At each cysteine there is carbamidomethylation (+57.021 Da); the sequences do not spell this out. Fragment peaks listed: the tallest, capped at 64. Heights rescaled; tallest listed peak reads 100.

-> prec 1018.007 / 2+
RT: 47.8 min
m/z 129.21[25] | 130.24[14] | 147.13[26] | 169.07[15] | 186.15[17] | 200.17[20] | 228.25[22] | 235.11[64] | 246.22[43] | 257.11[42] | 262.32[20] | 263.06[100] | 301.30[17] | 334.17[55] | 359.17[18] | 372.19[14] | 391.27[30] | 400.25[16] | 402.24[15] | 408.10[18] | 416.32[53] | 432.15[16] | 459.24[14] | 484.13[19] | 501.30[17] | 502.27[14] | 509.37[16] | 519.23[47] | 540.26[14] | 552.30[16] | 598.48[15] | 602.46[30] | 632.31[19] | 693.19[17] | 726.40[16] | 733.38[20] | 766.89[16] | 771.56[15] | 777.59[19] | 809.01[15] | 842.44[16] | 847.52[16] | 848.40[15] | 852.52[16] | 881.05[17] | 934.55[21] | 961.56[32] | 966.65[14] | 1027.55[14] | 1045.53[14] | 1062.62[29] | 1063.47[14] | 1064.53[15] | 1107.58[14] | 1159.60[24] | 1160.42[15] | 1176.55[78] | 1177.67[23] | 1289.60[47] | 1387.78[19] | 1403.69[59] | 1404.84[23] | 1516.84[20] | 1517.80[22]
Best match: DFAGQINLNTNNMWGIVK
Certainty: very high
Modified residues: none
Formula: C90H139N25O27S
Calculated mass: 2033.9993 Da
Cleavages seen: 16 of 17
Observed mass: 2033.999 Da
Identified fragments:
129.21: y_1-H2O
147.13: y_1
228.25: y_2-H2O
235.11: a_2
246.22: y_2
263.06: b_2
334.17: b_3
359.17: y_3
391.27: b_4
416.32: y_4
501.30: b_5-H2O
519.23: b_5
602.46: y_5
632.31: b_6
733.38: y_6
842.44: b_8-NH3
847.52: y_7
961.56: y_8
1045.53: y_9-NH3
1062.62: y_9
1063.47: y_9 13C
1159.60: y_10-NH3
1160.42: y_10-NH3 13C
1176.55: y_10
1177.67: y_10 13C
1289.60: y_11
1403.69: y_12
1404.84: y_12 13C
1516.84: y_13
1517.80: y_13 13C

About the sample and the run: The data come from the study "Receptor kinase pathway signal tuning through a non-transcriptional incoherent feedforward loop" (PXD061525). The sample was prepared from Arabidopsis thaliana. The sample: treatment: mock; material: seedlings; time: 2 h treatment; extract: anti-GFP immunoprecipitate, MAKR5 gel band 60-100 kDa. Proteins were cut into peptides with trypsin. Acquisition instrument: Orbitrap Fusion. MS2 resolution: low (0.5 m/z tolerance).